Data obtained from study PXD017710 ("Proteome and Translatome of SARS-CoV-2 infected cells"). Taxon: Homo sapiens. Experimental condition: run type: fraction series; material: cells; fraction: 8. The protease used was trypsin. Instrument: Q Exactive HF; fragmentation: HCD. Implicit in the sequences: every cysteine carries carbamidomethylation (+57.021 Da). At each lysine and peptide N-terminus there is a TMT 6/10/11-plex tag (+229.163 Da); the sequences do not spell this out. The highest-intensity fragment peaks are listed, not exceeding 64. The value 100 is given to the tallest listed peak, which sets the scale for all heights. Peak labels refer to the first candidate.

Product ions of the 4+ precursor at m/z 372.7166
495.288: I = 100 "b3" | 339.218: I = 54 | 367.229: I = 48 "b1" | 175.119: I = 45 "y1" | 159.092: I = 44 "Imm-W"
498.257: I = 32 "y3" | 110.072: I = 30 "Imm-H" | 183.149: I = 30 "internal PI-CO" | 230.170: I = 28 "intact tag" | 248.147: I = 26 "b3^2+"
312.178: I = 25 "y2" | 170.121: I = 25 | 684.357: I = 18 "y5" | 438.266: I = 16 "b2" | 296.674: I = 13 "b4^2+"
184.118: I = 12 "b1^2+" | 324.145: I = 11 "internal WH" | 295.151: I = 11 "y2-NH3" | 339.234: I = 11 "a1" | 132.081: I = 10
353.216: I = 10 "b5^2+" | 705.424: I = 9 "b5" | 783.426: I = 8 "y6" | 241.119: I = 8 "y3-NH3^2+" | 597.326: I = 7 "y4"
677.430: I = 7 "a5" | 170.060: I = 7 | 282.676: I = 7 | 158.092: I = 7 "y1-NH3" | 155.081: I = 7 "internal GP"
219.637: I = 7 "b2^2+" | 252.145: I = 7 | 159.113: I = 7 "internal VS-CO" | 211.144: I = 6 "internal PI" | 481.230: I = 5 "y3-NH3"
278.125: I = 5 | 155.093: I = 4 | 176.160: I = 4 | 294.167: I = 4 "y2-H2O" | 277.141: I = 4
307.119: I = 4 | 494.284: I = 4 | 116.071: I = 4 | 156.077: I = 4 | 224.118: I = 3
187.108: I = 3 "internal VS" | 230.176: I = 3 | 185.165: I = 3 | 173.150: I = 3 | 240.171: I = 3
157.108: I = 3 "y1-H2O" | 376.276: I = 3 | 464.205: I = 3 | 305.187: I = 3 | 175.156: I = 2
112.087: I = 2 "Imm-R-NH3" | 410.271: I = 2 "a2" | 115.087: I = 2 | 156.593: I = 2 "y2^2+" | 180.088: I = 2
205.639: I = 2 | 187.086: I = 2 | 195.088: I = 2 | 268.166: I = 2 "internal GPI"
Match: HAGPIVSVWHR
Conf.: confident, 99%
PTMs: only the fixed ones
Theoretical neutral mass: 1486.8360 Da
Cleavages seen: 10 of 10
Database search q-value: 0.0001
Protein: Regulation of nuclear pre-mRNA domain-containing protein 1B (RPRD1B, Q9NQG5)
Location: 36-46
Species: Homo sapiens
Order not fixed by the main ion series: none